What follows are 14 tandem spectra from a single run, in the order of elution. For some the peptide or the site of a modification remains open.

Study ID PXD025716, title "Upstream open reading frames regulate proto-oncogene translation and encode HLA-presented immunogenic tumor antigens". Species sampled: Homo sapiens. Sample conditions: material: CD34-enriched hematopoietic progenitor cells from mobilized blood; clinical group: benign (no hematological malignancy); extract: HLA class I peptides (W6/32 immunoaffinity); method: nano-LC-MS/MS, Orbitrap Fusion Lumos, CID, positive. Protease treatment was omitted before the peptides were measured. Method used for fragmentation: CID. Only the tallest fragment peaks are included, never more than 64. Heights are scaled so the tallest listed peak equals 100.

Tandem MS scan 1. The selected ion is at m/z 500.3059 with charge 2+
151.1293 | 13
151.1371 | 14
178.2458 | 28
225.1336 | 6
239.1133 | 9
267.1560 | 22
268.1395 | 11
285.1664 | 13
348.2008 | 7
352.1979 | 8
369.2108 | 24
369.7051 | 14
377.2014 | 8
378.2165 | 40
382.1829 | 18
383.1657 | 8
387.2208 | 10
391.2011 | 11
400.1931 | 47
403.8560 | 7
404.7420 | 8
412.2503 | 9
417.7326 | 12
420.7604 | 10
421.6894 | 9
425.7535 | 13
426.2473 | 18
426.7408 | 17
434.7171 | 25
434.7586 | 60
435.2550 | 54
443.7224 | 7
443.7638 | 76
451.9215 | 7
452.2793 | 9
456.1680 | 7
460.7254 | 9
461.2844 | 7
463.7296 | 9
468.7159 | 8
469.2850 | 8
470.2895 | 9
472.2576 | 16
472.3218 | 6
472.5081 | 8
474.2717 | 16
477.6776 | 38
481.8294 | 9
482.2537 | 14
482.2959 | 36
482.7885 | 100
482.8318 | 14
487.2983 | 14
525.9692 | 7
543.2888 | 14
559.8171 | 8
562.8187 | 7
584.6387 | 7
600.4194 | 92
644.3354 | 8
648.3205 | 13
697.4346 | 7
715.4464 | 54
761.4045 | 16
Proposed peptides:
  QRDKARLL - 99%
Identified fragments: 600.4194 y5+ | 434.7586 b7++ | 715.4464 y6+ | 400.1931 b3+ | 378.2165 b6++ | 369.2108 b6-H2O++ | 267.1560 b2-H2O+ | 426.2473 b7-NH3++ | 382.1829 b3-H2O+ | 369.7051 b6-NH3++ | 285.1664 b2+ | 425.7535 b7-H2O++ | 268.1395 b2-NH3+ | 383.1657 b3-NH3+ | 697.4346 y6-H2O+ | 472.3218 y4+

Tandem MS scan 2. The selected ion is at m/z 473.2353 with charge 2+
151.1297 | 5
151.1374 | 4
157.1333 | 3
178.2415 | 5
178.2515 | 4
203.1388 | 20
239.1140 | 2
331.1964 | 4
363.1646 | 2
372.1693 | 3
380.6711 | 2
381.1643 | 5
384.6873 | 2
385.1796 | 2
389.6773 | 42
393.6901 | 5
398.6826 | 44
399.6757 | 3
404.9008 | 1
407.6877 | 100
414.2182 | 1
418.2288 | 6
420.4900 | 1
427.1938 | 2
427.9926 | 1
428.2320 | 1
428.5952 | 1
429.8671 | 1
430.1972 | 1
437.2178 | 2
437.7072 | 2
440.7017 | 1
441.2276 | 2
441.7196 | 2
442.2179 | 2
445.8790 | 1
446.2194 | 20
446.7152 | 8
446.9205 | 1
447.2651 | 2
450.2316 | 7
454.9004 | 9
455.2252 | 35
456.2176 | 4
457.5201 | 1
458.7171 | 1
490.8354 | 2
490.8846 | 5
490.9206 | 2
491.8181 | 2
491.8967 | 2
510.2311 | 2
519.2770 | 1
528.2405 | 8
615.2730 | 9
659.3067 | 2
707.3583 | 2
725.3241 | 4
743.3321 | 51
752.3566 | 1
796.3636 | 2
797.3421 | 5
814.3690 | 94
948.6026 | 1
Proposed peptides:
  THSTTSQAI - 99%
Identified fragments: 407.6877 b8++ | 814.3690 b8+ | 743.3321 b7+ | 398.6826 b8-H2O++ | 203.1388 y2+ | 615.2730 b6+ | 528.2405 b5+ | 418.2288 y4+ | 797.3421 b8-NH3+ | 725.3241 b7-H2O+ | 331.1964 y3+ | 372.1693 b7++ | 363.1646 b7-H2O++ | 239.1140 b2+ | 510.2311 b5-H2O+ | 796.3636 b8-H2O+ | 707.3583 y7+ | 427.1938 b4+ | 519.2770 y5+

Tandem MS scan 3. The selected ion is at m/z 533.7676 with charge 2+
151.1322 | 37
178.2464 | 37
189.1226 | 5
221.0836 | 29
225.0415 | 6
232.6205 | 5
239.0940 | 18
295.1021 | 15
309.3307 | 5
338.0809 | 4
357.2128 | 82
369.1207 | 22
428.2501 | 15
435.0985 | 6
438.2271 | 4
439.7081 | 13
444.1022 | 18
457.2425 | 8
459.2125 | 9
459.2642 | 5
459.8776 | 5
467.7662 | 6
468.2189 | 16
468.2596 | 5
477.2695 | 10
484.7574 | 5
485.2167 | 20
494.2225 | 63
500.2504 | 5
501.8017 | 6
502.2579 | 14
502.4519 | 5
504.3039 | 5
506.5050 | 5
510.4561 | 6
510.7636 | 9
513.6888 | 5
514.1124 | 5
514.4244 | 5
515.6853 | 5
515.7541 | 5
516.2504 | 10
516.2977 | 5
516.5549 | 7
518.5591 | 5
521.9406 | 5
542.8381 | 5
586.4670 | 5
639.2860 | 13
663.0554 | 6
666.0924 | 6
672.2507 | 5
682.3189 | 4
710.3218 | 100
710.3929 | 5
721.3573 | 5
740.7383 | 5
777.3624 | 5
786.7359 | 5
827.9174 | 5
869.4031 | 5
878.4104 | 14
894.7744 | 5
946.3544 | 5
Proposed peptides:
  THQGSGAAPAGI - 90%
Identified fragments: 710.3218 b8+ | 357.2128 y4+ | 468.2189 b11++ | 428.2501 y5+ | 878.4104 b10+ | 639.2860 b7+ | 439.7081 b10++ | 459.2125 b11-H2O++ | 189.1226 y2+

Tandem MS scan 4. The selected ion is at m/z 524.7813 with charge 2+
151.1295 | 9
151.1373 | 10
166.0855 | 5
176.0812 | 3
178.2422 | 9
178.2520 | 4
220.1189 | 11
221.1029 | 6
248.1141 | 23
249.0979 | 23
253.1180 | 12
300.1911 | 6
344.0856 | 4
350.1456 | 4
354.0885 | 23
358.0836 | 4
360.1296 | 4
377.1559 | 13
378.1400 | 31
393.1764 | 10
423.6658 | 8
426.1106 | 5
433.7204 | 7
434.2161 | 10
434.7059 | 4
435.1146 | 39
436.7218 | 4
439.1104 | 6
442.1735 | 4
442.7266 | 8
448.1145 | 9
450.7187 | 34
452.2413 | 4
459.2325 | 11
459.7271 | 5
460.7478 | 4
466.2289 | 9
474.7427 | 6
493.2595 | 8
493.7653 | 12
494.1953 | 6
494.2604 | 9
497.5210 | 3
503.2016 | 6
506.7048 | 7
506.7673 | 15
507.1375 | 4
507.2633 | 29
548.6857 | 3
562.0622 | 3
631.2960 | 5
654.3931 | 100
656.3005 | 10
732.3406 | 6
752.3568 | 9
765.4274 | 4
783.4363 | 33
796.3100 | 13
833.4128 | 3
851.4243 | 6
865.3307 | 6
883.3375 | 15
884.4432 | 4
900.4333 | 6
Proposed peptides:
  QHEPRTPAL - 99%
Identified fragments: 654.3931 y6+ | 450.7187 b8-NH3++ | 783.4363 y7+ | 378.1400 b3-NH3+ | 248.1141 b2-H2O+ | 249.0979 b2-NH3+ | 377.1559 b3-H2O+ | 459.2325 b8++ | 732.3406 b6-NH3+ | 300.1911 y3+ | 900.4333 b8-NH3+ | 631.2960 b5-NH3+ | 460.7478 y8++ | 452.2413 y8-NH3++ | 765.4274 y7-H2O+

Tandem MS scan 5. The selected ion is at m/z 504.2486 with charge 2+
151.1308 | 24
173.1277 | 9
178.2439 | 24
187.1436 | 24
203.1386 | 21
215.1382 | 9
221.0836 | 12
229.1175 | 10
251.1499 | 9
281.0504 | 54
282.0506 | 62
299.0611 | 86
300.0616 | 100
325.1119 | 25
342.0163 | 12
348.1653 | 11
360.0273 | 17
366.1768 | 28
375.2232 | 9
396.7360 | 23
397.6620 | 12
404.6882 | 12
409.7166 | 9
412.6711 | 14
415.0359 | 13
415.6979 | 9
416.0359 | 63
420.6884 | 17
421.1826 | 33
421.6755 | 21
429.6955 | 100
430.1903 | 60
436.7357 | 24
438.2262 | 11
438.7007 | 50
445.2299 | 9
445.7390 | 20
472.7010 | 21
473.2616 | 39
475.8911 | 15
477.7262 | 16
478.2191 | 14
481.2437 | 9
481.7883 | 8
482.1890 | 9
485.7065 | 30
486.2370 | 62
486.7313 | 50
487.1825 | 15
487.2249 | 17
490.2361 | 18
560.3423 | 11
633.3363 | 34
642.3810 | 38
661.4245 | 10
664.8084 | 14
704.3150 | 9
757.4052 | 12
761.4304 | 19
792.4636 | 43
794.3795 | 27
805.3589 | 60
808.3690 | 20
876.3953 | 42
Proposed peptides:
  FRDNNGTAL - 80%
  anything else - 20%
Identified fragments: 429.6955 b8-H2O++ | 805.3589 b7+ | 430.1903 b8-NH3++ | 438.7007 b8++ | 876.3953 b8+ | 203.1386 y2+ | 704.3150 b6+
Apparently also in the isolation window: HLDPAVKEV (2+), giving 251.1499 b2+ | 366.1768 b3+ | 375.2232 y3+ | 633.3363 b6+ | 642.3810 y6+ | 757.4052 y7+ | 761.4304 b7+

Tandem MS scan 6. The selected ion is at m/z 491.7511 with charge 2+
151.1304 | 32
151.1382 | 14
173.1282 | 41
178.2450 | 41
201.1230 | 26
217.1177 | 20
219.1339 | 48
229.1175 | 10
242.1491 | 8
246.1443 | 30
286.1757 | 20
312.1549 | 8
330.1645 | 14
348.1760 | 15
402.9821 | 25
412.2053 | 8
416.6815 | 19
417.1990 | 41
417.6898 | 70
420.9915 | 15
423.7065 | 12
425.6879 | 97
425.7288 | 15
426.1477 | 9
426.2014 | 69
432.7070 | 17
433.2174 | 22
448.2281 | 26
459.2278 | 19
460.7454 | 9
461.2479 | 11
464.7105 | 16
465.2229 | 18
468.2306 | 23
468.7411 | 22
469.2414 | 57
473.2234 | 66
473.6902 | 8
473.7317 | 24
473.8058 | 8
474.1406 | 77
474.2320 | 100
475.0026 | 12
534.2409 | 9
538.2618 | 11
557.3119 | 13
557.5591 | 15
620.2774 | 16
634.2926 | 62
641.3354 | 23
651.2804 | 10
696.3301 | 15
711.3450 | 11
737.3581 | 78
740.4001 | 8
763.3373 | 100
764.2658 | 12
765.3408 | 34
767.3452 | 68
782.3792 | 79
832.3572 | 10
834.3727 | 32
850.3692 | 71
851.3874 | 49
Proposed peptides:
  SLAEHQANL - 99%
Identified fragments: 782.3792 y7+ | 737.3581 b7+ | 417.6898 b8-NH3++ | 426.2014 b8++ | 851.3874 b8+ | 173.1282 a2+ | 417.1990 b8-H2O++ | 765.3408 y7-NH3+ | 834.3727 b8-NH3+ | 246.1443 y2+ | 201.1230 b2+ | 448.2281 y8++ | 538.2618 b5+ | 711.3450 y6+ | 229.1175 y2-NH3+
Apparently also in the isolation window: GRYAGEESL (2+), giving 219.1339 y2+ | 348.1760 y3+ | 534.2409 y5+ | 634.2926 b6+ | 763.3373 b7+ | 850.3692 b8+

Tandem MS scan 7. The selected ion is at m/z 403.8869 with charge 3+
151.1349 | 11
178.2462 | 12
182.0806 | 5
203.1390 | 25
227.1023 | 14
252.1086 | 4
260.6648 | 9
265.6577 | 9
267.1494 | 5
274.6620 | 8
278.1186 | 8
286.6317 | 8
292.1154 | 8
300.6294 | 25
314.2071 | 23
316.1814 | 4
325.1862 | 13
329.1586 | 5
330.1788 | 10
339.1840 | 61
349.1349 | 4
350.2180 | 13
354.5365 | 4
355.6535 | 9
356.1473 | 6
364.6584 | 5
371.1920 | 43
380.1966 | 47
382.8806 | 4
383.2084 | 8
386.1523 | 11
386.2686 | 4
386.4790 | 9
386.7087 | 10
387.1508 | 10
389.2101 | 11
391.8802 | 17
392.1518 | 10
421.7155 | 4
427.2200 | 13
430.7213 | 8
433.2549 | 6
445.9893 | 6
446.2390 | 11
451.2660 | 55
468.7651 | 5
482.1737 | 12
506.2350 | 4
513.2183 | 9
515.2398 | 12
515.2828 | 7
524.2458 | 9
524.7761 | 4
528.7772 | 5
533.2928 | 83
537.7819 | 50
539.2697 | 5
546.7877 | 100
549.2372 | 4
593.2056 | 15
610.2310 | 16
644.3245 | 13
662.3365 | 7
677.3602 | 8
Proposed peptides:
  VHLTPEEKSAV - 99%
Identified fragments: 546.7877 b10++ | 533.2928 y5+ | 339.1840 b6++ | 451.2660 b4+ | 537.7819 b10-H2O++ | 380.1966 y7++ | 371.1920 y7-H2O++ | 227.1023 internal-PE | 644.3245 y6-H2O+ | 350.2180 b3+ | 330.1788 b6-H2O++ | 265.6577 b5-H2O++ | 430.7213 y8++ | 677.3602 b6+ | 274.6620 b5++ | 662.3365 y6+ | 515.2828 y5-H2O+ | 356.1473 internal-PEE | 433.2549 b4-H2O+ | 267.1494 y5++ | 421.7155 y8-H2O++

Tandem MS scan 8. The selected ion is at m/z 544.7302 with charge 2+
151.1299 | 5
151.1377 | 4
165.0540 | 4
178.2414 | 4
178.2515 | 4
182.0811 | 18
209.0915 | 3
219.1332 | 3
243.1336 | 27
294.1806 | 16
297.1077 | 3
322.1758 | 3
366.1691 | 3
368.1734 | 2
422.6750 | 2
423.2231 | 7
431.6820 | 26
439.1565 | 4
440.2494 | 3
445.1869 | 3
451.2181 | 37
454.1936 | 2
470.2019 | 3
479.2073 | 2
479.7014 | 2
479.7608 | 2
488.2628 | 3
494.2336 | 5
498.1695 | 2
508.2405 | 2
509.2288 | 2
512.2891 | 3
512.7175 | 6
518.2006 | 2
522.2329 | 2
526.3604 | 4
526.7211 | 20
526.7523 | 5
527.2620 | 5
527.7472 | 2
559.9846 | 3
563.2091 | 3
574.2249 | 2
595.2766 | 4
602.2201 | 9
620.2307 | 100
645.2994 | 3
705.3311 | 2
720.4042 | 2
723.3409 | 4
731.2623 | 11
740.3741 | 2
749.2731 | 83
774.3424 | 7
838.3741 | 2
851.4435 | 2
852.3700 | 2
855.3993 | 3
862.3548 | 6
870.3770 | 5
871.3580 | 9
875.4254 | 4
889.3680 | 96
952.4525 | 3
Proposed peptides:
  EPIEGHEDY - 99%
Identified fragments: 620.2307 y5+ | 889.3680 b8-H2O+ | 749.2731 y6+ | 451.2181 b4-H2O+ | 243.1336 internal-IE | 431.6820 y7++ | 182.0811 y1+ | 731.2623 y6-H2O+ | 602.2201 y5-H2O+ | 774.3424 b7-H2O+ | 862.3548 y7+ | 439.1565 internal-GHED | 563.2091 y4+ | 297.1077 y2+ | 645.2994 b6-H2O+ | 445.1869 b8-H2O++ | 322.1758 b3-H2O+ | 209.0915 b2-H2O+ | 508.2405 b5-H2O+ | 454.1936 b8++ | 422.6750 y7-H2O++

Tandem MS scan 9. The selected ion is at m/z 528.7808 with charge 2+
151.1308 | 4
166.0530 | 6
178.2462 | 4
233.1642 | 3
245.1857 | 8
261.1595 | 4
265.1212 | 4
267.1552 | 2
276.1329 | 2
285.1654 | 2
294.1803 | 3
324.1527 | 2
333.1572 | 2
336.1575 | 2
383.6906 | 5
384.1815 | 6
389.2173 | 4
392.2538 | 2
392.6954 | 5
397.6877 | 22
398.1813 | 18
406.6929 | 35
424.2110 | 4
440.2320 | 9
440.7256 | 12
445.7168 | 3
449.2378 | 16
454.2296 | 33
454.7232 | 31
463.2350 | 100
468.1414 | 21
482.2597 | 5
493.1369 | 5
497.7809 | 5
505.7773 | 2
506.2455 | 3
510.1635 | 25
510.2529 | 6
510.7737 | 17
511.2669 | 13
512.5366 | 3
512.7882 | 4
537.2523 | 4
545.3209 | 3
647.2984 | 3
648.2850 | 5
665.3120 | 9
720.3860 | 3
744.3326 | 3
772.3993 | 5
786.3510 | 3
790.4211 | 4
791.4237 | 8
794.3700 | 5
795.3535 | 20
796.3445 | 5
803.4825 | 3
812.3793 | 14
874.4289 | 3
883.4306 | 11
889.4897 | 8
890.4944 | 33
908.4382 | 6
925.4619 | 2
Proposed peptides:
  QRHDGAFLI - 98%
Identified fragments: 463.2350 b8++ | 406.6929 b7++ | 454.2296 b8-H2O++ | 454.7232 b8-NH3++ | 397.6877 b7-H2O++ | 795.3535 b7-NH3+ | 398.1813 b7-NH3++ | 812.3793 b7+ | 665.3120 b6+ | 245.1857 y2+ | 908.4382 b8-NH3+ | 794.3700 b7-H2O+ | 772.3993 y7+ | 648.2850 b6-NH3+ | 261.1595 internal-FL | 389.2173 internal-GAFL | 537.2523 b4+ | 647.2984 b6-H2O+ | 233.1642 internal-FL-CO | 285.1654 b2+ | 324.1527 b6-H2O++ | 925.4619 b8+ | 276.1329 internal-GAF | 392.2538 y3+ | 267.1552 b2-H2O+ | 333.1572 b6++
Apparently also in the isolation window: LRFQSSAVM(ox) (2+), giving 166.0530 y1+ | 265.1212 y2+ | 336.1575 y3+ | 545.3209 b4+ | 790.4211 b7+ | 889.4897 b8+

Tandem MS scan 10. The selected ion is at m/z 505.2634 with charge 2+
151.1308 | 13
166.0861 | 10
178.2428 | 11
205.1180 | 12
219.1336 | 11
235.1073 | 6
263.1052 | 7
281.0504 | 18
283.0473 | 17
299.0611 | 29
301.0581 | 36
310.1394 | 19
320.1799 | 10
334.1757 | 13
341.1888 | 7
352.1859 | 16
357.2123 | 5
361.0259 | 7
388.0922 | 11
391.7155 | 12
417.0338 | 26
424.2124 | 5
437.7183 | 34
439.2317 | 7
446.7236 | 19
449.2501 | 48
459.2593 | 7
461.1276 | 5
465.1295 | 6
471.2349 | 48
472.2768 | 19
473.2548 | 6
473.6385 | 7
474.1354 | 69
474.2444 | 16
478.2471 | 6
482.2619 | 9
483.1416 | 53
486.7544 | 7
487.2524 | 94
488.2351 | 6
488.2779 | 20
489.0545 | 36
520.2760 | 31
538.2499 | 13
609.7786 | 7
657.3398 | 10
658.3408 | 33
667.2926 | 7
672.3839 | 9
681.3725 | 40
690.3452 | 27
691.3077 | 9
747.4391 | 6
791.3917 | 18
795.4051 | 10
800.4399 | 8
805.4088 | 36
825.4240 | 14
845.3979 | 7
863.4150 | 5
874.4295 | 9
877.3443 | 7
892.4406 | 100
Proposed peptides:
  KTLEGEFSV - 99%
Identified fragments: 892.4406 b8+ | 805.4088 b7+ | 437.7183 b8-H2O++ | 658.3408 b6+ | 446.7236 b8++ | 472.2768 b4+ | 352.1859 y3+ | 538.2499 y5+ | 334.1757 y3-H2O+ | 205.1180 y2+ | 874.4295 b8-H2O+ | 667.2926 y6+ | 863.4150 y8-H2O+

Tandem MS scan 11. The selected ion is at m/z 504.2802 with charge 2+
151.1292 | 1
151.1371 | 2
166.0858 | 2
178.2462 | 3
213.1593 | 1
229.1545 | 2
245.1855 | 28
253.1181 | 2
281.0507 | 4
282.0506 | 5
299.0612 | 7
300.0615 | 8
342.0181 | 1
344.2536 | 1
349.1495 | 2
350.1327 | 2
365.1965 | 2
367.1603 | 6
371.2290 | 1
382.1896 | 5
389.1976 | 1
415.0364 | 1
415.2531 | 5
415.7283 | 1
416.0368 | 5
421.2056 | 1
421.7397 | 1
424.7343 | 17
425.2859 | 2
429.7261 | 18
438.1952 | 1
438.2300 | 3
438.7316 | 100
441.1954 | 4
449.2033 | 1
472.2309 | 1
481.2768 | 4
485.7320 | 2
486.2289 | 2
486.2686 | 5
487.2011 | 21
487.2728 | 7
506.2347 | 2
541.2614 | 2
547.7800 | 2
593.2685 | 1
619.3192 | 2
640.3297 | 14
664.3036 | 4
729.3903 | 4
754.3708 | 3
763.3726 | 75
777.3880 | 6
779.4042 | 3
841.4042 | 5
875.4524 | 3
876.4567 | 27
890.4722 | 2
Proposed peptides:
  FRSDSAVLL - 99%
Identified fragments: 438.7316 b8++ | 763.3726 b7+ | 245.1855 y2+ | 876.4567 b8+ | 429.7261 b8-H2O++ | 382.1896 b7++ | 664.3036 b6+ | 506.2347 b4+ | 421.7397 y8-H2O++ | 371.2290 internal-SAVL | 344.2536 y3+ | 593.2685 b5+ | 213.1593 internal-VL

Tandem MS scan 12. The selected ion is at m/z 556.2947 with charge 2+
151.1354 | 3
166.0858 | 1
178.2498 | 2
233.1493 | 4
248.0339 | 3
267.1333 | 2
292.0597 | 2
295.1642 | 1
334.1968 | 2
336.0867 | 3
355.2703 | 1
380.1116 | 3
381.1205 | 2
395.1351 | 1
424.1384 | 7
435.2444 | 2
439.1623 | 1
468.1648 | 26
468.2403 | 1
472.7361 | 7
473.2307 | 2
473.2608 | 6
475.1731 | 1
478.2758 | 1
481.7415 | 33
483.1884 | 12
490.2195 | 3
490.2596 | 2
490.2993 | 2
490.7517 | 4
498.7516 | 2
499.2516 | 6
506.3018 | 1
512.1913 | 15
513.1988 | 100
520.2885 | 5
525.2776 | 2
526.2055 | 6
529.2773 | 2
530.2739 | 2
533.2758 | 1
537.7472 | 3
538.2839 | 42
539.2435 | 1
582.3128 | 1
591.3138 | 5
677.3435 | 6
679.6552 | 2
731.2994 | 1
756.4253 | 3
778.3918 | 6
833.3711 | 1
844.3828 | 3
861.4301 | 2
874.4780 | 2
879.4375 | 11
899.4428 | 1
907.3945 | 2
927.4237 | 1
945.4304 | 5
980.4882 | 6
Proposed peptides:
  RIMEFTTTL - 99%
Identified fragments: 481.7415 b8-H2O++ | 879.4375 b7+ | 980.4882 b8+ | 778.3918 b6+ | 677.3435 b5+ | 233.1493 y2+ | 490.7517 b8++ | 530.2739 b4+ | 435.2444 y4+ | 334.1968 y3+ | 861.4301 b7-H2O+ | 582.3128 y5+

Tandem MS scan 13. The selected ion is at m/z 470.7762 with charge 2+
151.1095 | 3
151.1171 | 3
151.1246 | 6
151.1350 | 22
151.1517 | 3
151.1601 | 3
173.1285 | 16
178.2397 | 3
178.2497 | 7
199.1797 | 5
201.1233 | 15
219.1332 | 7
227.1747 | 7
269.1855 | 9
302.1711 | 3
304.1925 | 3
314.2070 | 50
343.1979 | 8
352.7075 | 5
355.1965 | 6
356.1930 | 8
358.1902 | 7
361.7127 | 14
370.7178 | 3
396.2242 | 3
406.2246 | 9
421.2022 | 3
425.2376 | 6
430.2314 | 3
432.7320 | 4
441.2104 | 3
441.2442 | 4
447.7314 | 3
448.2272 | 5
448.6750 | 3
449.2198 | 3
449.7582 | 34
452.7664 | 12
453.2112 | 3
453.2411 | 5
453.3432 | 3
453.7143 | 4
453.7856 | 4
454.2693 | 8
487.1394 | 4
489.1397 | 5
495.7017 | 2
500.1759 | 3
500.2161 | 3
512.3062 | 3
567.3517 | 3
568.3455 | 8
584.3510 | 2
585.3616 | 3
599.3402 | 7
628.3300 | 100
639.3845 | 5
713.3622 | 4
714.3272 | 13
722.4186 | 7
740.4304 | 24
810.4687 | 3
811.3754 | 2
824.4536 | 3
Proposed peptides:
  SLTAVLHSL - 99%
Identified fragments: 740.4304 y7+ | 173.1285 a2+ | 201.1233 b2+ | 361.7127 b7++ | 568.3455 y5+ | 454.2693 b5-H2O+ | 356.1930 y3+ | 722.4186 b7+ | 219.1332 y2+ | 355.1965 b4-H2O+ | 352.7075 b7-H2O++ | 639.3845 y6+ | 396.2242 b8-H2O++ | 585.3616 b6+ | 370.7178 y7++ | 567.3517 b6-H2O+ | 302.1711 b3+
Apparently also in the isolation window: SLIPTSPQV (2+), giving 314.2070 b3+ | 343.1979 y3+ | 430.2314 y4+ | 512.3062 b5+ | 599.3402 b6+ | 628.3300 y6+ | 824.4536 b8+

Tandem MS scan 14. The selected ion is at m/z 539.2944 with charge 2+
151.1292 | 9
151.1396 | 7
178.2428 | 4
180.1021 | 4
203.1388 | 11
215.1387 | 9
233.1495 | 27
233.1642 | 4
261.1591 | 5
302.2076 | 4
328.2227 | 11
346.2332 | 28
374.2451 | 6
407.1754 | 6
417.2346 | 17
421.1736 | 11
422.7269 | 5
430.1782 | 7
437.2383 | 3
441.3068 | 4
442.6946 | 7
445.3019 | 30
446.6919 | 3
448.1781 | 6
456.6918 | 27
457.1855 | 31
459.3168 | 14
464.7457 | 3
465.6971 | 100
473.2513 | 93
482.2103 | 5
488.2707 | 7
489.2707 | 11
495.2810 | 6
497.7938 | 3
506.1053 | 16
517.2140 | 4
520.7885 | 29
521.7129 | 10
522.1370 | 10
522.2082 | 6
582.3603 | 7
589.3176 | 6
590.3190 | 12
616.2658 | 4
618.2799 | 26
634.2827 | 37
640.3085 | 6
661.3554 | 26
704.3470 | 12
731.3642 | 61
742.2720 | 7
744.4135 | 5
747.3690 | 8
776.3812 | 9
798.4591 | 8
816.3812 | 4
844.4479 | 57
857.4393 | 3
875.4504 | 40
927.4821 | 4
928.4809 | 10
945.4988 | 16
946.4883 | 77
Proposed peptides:
  FLLDTADVAL - 99%
Identified fragments: 946.4883 b9+ | 875.4504 b8+ | 661.3554 b6+ | 417.2346 y4+ | 590.3190 b5+ | 704.3470 y7+ | 203.1388 y2+ | 489.2707 b4+ | 928.4809 b9-H2O+ | 776.3812 b7+ | 488.2707 y5+ | 589.3176 y6+ | 374.2451 b3+ | 261.1591 b2+ | 233.1642 a2+ | 302.2076 y3+ | 857.4393 b8-H2O+
Apparently also in the isolation window: IM(ox)EDIILTL (2+), giving 233.1495 y2+ | 346.2332 y3+ | 459.3168 y4+ | 618.2799 b5+ | 731.3642 b6+ | 844.4479 b7+ | 945.4988 b8+